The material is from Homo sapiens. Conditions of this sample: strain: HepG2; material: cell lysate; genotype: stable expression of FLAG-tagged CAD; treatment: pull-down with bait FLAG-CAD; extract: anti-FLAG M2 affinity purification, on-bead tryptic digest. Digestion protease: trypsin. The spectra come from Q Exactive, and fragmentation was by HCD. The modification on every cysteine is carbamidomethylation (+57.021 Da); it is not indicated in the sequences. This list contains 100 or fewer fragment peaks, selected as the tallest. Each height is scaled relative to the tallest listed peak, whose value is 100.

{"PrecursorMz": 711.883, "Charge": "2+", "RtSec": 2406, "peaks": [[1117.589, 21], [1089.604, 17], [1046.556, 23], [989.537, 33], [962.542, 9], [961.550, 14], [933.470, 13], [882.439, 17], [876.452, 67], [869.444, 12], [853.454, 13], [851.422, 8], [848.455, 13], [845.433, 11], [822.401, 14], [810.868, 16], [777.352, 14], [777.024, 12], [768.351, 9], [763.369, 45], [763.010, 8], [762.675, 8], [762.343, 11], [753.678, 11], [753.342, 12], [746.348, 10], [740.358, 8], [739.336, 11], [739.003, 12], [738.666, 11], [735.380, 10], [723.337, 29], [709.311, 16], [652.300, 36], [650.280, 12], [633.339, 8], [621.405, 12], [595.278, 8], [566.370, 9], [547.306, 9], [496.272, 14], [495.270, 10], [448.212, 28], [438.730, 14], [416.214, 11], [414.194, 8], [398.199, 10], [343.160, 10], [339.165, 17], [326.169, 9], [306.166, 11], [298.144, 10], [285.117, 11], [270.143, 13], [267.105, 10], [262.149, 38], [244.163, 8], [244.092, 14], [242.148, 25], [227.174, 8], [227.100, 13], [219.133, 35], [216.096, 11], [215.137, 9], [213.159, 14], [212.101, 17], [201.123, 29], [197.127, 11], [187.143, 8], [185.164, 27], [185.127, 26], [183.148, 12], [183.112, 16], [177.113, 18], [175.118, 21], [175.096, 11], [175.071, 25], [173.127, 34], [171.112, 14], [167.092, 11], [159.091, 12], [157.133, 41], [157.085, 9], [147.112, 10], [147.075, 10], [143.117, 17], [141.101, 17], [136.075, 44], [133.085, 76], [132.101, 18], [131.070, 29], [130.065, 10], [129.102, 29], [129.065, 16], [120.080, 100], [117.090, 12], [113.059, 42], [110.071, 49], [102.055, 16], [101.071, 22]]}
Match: YRSDGALLLGASSL
Confidence in the match: 99%
Lower-ranked matches: n/a
Molecular formula: C62H103N17O21
Monoisotopic mass: 1421.7514 Da
Intensity explained: 25%
Species: Homo sapiens
Peptide ends: one end was not made by the enzyme
Labelled peaks: 132.101 [y1]; 219.133 [y2]; 306.166 [y3]; 547.306 [y6]; 650.280 [b6]; 763.369 [b7]; 876.452 [b8]; 438.730 [b8++]; 989.537 [b9]; 495.270 [b9++]; 1046.556 [b10]; 1117.589 [b11]; 201.123 [y2-H2O]; 416.214 [y5-H2O]; 746.348 [b7-NH3]; 848.455 [a8]; 1089.604 [a11]; 216.096 [internal GAS]; 242.148 [internal GAL]; 244.092 [internal DGA]; 136.075 [Y immonium]